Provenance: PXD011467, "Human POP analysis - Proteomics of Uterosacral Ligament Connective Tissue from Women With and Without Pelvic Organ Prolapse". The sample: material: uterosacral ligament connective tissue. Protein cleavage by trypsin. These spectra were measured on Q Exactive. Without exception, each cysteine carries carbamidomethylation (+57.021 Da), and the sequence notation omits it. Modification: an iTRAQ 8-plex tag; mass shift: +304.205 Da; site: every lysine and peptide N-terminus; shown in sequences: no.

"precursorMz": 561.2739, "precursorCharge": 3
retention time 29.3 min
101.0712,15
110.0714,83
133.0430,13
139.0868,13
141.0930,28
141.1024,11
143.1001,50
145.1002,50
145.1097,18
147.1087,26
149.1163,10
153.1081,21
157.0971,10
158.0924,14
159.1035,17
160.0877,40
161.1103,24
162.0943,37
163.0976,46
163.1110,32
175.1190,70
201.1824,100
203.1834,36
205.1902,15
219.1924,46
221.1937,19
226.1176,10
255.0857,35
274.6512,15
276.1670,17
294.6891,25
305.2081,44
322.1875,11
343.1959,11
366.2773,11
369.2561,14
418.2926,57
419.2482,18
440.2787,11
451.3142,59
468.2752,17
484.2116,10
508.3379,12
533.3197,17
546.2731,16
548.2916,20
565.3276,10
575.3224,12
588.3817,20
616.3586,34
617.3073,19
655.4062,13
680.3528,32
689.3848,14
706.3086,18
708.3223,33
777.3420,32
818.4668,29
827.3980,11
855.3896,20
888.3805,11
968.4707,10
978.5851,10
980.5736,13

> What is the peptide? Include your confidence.
#1 LM(+15.99)DPQACSHFR - almost certain, 99%

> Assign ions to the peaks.
| m/z | ion |
|---|---|
| 101.0712 | imm. Q |
| 110.0714 | imm. H |
| 133.0430 | imm. C(cam) |
| 158.0924 | y_1-NH3 |
| 175.1190 | y_1 |
| 305.2081 | intact tag |
| 322.1875 | y_2 |
| 418.2926 | b_1 |
| 546.2731 | y_4 |
| 565.3276 | b_2 |
| 616.3586 | b_3-CH4SO |
| 680.3528 | b_3 |
| 706.3086 | y_5 |
| 777.3420 | y_6 |
| 888.3805 | y_7-NH3 |

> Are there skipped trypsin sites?
Missed cleavages: none.

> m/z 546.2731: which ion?
It is y_4 at m/z 546.2731: the last 4 residues (SHFR), charge 1+.

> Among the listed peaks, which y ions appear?
y1, y2, y4, y5 and y6.